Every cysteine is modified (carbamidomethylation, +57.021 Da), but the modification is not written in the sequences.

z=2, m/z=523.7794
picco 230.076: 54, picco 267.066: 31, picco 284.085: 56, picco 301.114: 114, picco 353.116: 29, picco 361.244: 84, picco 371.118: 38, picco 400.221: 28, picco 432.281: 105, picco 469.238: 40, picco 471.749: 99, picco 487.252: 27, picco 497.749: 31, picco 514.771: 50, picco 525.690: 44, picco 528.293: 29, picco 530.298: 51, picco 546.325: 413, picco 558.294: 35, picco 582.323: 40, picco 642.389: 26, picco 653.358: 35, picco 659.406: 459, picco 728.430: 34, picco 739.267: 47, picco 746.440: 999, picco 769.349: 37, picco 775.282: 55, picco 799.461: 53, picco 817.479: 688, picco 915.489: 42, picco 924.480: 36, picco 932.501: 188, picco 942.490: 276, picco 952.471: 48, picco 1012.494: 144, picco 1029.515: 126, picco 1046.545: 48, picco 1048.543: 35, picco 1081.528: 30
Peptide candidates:
  NDASLNATLK, probability 99%
PTMs: none
Formula: C43H75N13O17
Monoisotopic mass: 1045.5404 Da
Precursor error: +3.7 ppm
Protein match: TonB-linked outer membrane protein, SusC/RagA family (SAMN05444388_10231, A0A1M5IDF3)
Position in protein: 375-384
Protein's organism: Flavobacterium johnsoniae
Annotation: b2 = 230.076, b3-NH3 = 284.085, b3 = 301.114, y3 = 361.244, b4-NH3 = 371.118, int LNAT = 400.221, y4 = 432.281, prec-H2O++ = 514.771, y5 = 546.325, y6-NH3 = 642.389, y6 = 659.406, y7-H2O = 728.430, y7 = 746.440, b8-H2O = 769.349, y8-H2O = 799.461, y8 = 817.479, y9-NH3 = 915.489, y9 = 932.501, prec = 1046.545

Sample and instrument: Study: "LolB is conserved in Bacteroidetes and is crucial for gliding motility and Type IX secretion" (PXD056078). The sample derives from Flavobacterium johnsoniae. The proteins were cleaved with trypsin. Measured on timsTOF Pro.